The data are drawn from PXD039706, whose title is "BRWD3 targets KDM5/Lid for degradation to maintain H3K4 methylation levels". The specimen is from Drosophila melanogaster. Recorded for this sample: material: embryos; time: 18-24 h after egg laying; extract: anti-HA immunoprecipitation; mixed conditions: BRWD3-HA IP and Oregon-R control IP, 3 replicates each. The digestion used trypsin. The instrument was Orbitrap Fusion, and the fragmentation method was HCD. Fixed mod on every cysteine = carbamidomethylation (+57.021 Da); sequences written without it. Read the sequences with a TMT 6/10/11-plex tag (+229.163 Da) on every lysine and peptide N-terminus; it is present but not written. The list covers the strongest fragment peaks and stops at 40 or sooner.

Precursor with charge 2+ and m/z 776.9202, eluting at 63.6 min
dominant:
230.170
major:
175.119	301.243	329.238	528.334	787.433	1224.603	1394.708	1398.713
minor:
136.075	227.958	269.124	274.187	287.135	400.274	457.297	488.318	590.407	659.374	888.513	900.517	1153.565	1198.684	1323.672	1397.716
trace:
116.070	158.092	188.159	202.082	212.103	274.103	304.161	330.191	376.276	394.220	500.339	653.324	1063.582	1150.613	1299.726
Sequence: VAGAMQLYSVER (confident, 99%)
Elemental formula: C65[13C]4H114N17[15N]O20S | Calculated mass: 1551.8282 Da | Error: -1.5 ppm | Intensity explained: 66% | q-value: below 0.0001 | Source protein: Clathrin heavy chain (Chc, P29742) | Protein positions: 177-188 | Neutral mass: 1551.826 Da | Residues whose order the peaks leave open: none
Marked peaks:
- imm(Y), 136.075
- y1-NH3, 158.092
- y1, 175.119
- intact tag, 230.170
- y2-NH3, 287.135
- a1, 301.243
- y2, 304.161
- b1, 329.238
- b2, 400.274
- b3, 457.297
- a4, 500.339
- b4, 528.334
- y5, 653.324
- b5, 659.374
- b6, 787.433
- b7, 900.517
- b8, 1063.582
- b9, 1150.613
- y10, 1153.565
- y11, 1224.603